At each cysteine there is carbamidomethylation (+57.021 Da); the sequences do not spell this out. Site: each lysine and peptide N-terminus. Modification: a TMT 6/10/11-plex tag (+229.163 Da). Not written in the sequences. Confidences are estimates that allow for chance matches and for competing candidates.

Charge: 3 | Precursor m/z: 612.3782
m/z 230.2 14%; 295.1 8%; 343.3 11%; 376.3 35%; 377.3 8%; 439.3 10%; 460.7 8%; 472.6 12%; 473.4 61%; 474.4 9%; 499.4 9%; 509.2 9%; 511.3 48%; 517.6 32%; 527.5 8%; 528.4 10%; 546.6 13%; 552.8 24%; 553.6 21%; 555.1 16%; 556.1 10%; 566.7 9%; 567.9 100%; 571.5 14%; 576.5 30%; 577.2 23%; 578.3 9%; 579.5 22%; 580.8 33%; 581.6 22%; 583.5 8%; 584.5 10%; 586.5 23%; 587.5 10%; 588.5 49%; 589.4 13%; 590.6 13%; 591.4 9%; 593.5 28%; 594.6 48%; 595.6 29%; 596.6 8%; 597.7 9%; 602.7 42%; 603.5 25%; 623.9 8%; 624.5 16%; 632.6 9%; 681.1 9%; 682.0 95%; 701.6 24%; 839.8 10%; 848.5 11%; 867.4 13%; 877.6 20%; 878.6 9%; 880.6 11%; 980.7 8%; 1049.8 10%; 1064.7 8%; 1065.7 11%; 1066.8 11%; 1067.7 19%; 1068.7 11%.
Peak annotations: 376.3 [y1 +K] | 473.4 [y2 +P] | 588.5 [y3 +D] | 295.1 [y3 2+] | 701.6 [y4 +I] | 511.3 [b7 2+] | 567.9 [b8 2+ +L] | 624.5 [b9 2+ +I] | 682.0 [b10 2+ +D] | 377.3 [y1 iso1] | 474.4 [y2 iso1] | 589.4 [y3 iso1]
Candidates, best first:
- HYPAPIILIDPK | probable, 90%
Mods: only the fixed ones
Chemical formula: C83[13C]8H145N17[15N]2O20
Mass error: +0.3 ppm
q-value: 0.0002
From protein: Type 2 NADH dehydrogenase (Synpcc7942_0198, Q31RT9)
Position in protein: 31-42
Taxon: Synechococcus elongatus
Observed mass: 1834.113 Da

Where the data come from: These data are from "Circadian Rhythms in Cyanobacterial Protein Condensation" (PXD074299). The analysed material came from Synechococcus elongatus PCC 7942 = FACHB-805. Experimental condition: strain: PCC 7942; time: dusk; extract: insoluble pellet fraction. Digestion enzyme: trypsin. The fragmentation method was CID, and the measurements were made on Orbitrap Fusion Lumos. The fragment scans are low resolution (about ±0.5 m/z).